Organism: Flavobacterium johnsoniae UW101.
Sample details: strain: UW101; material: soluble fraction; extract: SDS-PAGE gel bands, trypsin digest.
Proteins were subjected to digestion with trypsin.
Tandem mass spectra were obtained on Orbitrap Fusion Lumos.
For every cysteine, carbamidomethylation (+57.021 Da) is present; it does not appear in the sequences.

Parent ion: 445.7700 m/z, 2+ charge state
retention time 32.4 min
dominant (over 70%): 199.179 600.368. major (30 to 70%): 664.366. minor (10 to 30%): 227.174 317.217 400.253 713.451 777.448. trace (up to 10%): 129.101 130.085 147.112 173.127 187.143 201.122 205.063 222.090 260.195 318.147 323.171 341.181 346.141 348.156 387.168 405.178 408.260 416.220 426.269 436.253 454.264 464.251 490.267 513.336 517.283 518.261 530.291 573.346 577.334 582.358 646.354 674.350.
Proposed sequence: LISLM[+15.9949]GLK
How sure: 0.99
Elemental formula: C40H75N9O11S
Theoretical neutral mass: 889.5307 Da
Precursor error: -5.9 ppm
Intensity explained: 88%
Bonds covered: 7 of 7
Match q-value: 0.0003
From protein: acetyl-CoA C-acyltransferase (Fjoh_4755, A5FAL9)
Position in protein: 71-78
Residues whose order the peaks leave open: none
Interpreted peaks: y_1+ at 147.11 | y_2+ at 260.20 | y_3+ at 317.22 | y_4+ at 464.25 | y_5+ at 577.33 | y_6+ at 664.37 | y_7+ at 777.45 | b_2+ at 227.17 | y_1-H2O+ at 129.10 | y_1-NH3+ at 130.09 | y_4-CH4SO+ at 400.25 | y_5-CH4SO+ at 513.34 | y_6-CH4SO+ at 600.37 | y_6-H2O+ at 646.35 | y_7-CH4SO+ at 713.45 | a_2+ at 199.18 | internal IS-CO at 173.13 | internal IS at 201.12 | internal M[+15.9949]G at 205.06 | internal LM[+15.9949]G at 318.15 | internal SLM[+15.9949] at 348.16 | internal SLM[+15.9949]G at 405.18